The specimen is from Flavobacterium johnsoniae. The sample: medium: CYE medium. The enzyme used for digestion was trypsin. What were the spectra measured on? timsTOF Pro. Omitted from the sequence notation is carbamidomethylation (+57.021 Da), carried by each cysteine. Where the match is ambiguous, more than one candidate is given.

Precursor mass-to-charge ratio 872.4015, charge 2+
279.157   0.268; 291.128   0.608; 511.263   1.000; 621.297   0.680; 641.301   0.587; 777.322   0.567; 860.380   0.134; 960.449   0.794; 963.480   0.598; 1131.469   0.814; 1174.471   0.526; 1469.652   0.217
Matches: {"YIAGDYTTAFMDTFK": "60%"}
Labelled peaks: y5 641.30, y8 960.45